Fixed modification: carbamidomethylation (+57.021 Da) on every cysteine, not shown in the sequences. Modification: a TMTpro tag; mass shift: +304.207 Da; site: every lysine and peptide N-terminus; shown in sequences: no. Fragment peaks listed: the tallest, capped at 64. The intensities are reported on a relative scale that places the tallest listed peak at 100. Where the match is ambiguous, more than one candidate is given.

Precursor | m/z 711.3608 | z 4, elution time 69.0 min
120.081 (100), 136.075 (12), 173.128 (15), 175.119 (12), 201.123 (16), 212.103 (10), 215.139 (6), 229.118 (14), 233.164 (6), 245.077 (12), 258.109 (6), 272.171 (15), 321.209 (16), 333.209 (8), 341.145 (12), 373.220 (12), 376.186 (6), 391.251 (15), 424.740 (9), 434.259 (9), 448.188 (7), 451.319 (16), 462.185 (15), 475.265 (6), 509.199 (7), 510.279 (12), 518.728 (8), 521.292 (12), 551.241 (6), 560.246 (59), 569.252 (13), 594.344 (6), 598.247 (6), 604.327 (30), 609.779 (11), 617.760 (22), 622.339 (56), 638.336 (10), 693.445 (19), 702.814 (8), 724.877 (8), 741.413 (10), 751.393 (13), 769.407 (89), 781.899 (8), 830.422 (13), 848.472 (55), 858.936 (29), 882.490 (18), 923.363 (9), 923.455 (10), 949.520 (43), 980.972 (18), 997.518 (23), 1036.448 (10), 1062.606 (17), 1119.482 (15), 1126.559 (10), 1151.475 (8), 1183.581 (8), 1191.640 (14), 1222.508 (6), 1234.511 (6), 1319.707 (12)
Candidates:
#1 ESTFLDEGPNEQEITPLQHTPR | confident, 99%
Modified residues: only the fixed ones | Monoisotopic mass: 2841.4106 Da | Share of listed intensity explained: 71% | Bonds covered: 20 of 21 | Source protein: Microtubule-associated protein 1A (Map1a, Q9QYR6) | Location: 1698-1719 | Observed mass: 2841.414 Da
Identified fragments: 175.119 (y1); 272.171 (y2); 373.220 (y3); 510.279 (y4); 638.336 (y5); 848.472 (y7); 424.740 (y7++); 949.520 (y8); 475.265 (y8++); 1062.606 (y9); 1191.640 (y10); 1319.707 (y11); 724.877 (y12++); 781.899 (y13++); 830.422 (y14++); 858.936 (y15++); 923.455 (y16++); 980.972 (y17++); 434.259 (b1); 521.292 (b2); 622.339 (b3); 769.407 (b4); 882.490 (b5); 997.518 (b6); 1126.559 (b7); 1183.581 (b8); 604.327 (b3-H2O); 751.393 (b4-H2O); 594.344 (a3); 741.413 (a4); 201.123 (internal LD-CO); 212.103 (internal PN); 215.139 (internal IT); 229.118 (internal LD); 245.077 (internal DE); 258.109 (internal EQ); 341.145 (internal PNE); 376.186 (internal FLD); 598.247 (internal PNEQE); 120.081 (imm. F)

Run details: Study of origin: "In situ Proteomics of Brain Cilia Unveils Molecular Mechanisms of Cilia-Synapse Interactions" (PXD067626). Sample species: Mus musculus. The sample: extract: streptavidin-enriched biotinylated proteins; fraction: fraction 2. For digestion, trypsin was used. The experiment used HCD for fragmentation.